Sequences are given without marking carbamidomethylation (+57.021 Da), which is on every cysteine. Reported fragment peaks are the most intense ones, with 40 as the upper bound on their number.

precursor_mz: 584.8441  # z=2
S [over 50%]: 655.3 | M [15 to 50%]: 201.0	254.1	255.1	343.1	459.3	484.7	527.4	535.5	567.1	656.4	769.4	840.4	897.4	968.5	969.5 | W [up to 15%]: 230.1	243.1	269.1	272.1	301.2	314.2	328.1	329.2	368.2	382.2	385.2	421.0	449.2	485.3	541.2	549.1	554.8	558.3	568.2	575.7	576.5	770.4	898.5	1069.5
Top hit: VTAGANPVGVRK
Certainty: 0.99
Modified residues: none | Monoisotopic mass: 1167.6724 Da | Mass error: +1.1 ppm | Explained intensity: 74% | Cleavages seen: 8 of 11 | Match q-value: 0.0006 | Observed mass: 1167.674 Da | Order not shown by the fragments: G9-K12
Fragment ions: y4 at 459.3; y5 at 558.3; y6 at 655.3; y6++ at 328.1; y7 at 769.4; y8 at 840.4; y8++ at 421.0; y9 at 897.4; y9++ at 449.2; y10 at 968.5; y10++ at 484.7; y11 at 1069.5; y11++ at 535.5; b2 at 201.0; b3 at 272.1; y5-NH3 at 541.2; b3-H2O at 254.1; b5-H2O at 382.2; a4 at 301.2; y3-NH3 or y7++ at 385.2; precursor-H2O++ at 575.7; y6 M+1 at 656.4; y7 M+1 at 770.4; y9 M+1 at 898.5; y10 M+1 at 969.5

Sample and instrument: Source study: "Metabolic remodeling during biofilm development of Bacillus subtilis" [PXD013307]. The specimen is from Bacillus subtilis subsp. subtilis NCIB 3610 = ATCC 6051 = DSM 10. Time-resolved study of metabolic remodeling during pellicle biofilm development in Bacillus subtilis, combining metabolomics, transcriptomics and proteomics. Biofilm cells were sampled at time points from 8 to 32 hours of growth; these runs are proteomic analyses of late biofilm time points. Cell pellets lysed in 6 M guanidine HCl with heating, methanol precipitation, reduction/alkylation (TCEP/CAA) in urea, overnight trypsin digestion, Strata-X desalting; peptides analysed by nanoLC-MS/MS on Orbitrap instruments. Sample conditions: strain: NCIB 3610; material: pellicle biofilm cells; time: 28 h. Peptides were produced with trypsin as the protease. Fragmentation mode: HCD. Low-resolution MS/MS; allow 0.5 m/z on fragment masses.